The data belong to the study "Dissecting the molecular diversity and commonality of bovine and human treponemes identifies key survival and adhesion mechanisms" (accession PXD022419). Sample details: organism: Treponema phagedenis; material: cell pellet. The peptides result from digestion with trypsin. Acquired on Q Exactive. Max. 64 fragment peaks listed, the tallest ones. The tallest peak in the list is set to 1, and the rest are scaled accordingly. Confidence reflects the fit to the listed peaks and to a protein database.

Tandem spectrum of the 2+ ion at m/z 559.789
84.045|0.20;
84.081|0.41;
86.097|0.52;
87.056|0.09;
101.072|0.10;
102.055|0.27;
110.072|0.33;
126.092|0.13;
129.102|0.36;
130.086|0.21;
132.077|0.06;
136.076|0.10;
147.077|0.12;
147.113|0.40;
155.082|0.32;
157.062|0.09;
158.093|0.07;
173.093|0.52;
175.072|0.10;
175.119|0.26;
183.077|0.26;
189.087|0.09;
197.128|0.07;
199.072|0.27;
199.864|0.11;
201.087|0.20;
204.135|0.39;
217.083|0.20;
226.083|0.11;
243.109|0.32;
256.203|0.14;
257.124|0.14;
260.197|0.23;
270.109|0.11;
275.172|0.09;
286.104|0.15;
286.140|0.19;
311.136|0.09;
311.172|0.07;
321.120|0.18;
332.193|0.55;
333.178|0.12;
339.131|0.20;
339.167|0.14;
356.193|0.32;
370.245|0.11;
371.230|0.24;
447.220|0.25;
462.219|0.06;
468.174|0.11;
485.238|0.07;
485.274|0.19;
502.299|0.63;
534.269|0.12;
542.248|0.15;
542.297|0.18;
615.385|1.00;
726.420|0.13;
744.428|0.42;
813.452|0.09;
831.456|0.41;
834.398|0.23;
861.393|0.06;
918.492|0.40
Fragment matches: 84.05 = E-H2O immonium, 84.08 = K-NH3 immonium, 86.10 = L/I immonium, 87.06 = N immonium, 101.07 = Q immonium, 102.06 = a1, 129.10 = y1-H2O, 130.09 = y1-NH3, 147.08 = int(SS-CO), 147.11 = y1, 157.06 = int(SS-H2O), 173.09 = a2, 175.07 = int(SS), 183.08 = b2-H2O, 189.09 = int(SE-CO), 199.07 = int(SE-H2O), 201.09 = b2, 217.08 = int(SE), 243.11 = int(NQ), 260.20 = y2, 270.11 = b3-H2O, 356.19 = int(INQ), 370.25 = y3-H2O, 371.23 = y3-NH3, 485.24 = int(EINQ), 485.27 = y4-NH3, 502.30 = y4, 615.39 = y5, 726.42 = y6-H2O, 744.43 = y6, 813.45 = y7-H2O, 831.46 = y7, 918.49 = y8
Assignment: EASSEINQIK
How sure: confident, 99%
Competing matches: -
Bonds covered: 7 of 9
Precursor neutral mass: 1117.563 Da
Residues whose order the peaks leave open: E1-A2, N7-Q8